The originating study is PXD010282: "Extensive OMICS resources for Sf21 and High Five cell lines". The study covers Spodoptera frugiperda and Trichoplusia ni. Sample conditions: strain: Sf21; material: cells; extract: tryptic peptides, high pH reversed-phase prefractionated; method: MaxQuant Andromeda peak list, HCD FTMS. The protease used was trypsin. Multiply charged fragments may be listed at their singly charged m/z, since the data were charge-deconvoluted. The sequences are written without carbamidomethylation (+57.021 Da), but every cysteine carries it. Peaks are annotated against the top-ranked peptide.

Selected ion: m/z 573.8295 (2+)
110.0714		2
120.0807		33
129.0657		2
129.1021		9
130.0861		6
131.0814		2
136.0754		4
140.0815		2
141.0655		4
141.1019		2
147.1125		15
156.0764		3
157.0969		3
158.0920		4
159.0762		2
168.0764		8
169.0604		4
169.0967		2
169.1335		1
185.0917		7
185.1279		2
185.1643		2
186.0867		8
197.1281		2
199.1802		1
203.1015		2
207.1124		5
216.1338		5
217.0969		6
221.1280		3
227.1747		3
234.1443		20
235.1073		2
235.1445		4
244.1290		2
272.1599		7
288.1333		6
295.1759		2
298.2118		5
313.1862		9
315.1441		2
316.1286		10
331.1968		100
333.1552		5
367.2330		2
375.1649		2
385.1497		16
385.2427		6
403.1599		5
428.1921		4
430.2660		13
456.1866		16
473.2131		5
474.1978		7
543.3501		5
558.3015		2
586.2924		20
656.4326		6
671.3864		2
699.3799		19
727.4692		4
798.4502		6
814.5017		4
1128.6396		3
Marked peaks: 147.1125 is y1 | 234.1443 is y2 | 331.1968 is y3 | 430.2660 is y4 | 543.3501 is y5 | 656.4326 is y6 | 727.4692 is y7 | 814.5017 is y8 | 186.0867 is b2 | 333.1552 is b3 | 129.1021 is y1-H2O | 130.0861 is y1-NH3 | 216.1338 is y2-H2O | 313.1862 is y3-H2O | 168.0764 is b2-H2O | 169.0604 is b2-NH3 | 315.1441 is b3-H2O | 316.1286 is b3-NH3 | 403.1599 is b4-NH3 | 473.2131 is b5-H2O | 474.1978 is b5-NH3 | 586.2924 is b6-H2O | 699.3799 is b7-H2O | 798.4502 is b8-H2O | 158.0920 is a2 | 131.0814 is SA-CO internal | 141.0655 is SA-H2O internal | 157.0969 is PS-CO internal | 159.0762 is SA internal | 169.1335 is VP-CO internal | 185.0917 is PS internal | 185.1279 is AL internal | 197.1281 is VP internal | 199.1802 is LL-CO internal | 207.1124 is FS-CO internal | 217.0969 is FS-H2O internal | 227.1747 is LL internal | 235.1073 is FS internal | 272.1599 is SAL internal | 298.2118 is ALL internal | 385.2427 is SALL internal | 120.0807 is imm F
Hits:
#1 QGFSALLVPSK	99%
Chemical formula: C53H87N13O15
Calculated monoisotopic mass: 1145.6445 Da
Cleavages seen: 9 of 10
Order not shown by the fragments: Q1-G2